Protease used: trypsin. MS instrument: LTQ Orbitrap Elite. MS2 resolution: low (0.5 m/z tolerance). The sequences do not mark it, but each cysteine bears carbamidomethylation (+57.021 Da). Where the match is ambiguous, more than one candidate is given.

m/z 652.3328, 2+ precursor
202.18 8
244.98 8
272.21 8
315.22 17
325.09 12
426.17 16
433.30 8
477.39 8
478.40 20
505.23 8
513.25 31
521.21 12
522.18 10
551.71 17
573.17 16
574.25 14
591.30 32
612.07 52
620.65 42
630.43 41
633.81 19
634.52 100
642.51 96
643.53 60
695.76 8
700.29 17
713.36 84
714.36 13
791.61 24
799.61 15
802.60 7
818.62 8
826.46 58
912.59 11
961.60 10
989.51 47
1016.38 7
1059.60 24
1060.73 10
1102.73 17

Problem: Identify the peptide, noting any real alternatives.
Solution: SNLYIAESTSGR[Label:13C(6)]
How sure: 99%
Other contenders: -

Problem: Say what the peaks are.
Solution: 202.18 b2, 315.22 b3, 325.09 y3, 426.17 y4, 478.40 b4, 513.25 y5, 551.71 y10 2+, 591.30 b5, 642.51 y6, 713.36 y7, 714.36 y7 isotope, 826.46 y8, 989.51 y9, 1102.73 y10

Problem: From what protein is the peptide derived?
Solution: Large ribosomal subunit protein uL22m (MRPL22, Q9NWU5), residues 132 to 143.

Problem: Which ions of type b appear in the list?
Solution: b2, b3, b4 and b5.